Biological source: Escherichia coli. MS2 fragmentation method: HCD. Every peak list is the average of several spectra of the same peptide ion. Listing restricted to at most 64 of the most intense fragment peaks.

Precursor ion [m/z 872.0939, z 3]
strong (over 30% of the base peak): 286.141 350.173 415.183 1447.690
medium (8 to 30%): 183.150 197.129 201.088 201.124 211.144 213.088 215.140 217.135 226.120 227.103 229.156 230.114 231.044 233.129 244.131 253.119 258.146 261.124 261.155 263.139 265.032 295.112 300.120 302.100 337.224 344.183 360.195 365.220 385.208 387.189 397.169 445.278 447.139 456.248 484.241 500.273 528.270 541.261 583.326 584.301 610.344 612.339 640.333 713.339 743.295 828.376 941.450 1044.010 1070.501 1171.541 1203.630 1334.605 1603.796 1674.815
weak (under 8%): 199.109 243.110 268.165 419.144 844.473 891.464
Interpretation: GDIEIPSDLAGVLYTELDEHGGWK
Reliability: confident, 99%
Mods: none; Monoisotopic mass: 2613.2599 Da; Explained intensity: 36%; Protein: Uncharacterized protein YuaY (yuaY, Q9JMR6); Residues: 254-277; Organism: Escherichia coli; Residues whose order the peaks leave open: G1-I3, P6-L9, A10-V12, L17-D18, H20-K24
Labelled peaks: 258.146 a(3); 286.141 b(3); 300.120 int PSD; 344.183 int TEL; 387.189 a(4); 397.169 b(4)-18; 415.183 b(4); 484.241 int PSDLA; 500.273 a(5); 528.270 b(5); 541.261 int PSDLAG; 584.301 y(5); 713.339 y(6); 941.450 y(8); 1044.010 y(19)^2; 1070.501 y(9); 1171.541 y(10); 1334.605 y(11); 1447.690 y(12); 1674.815 y(15)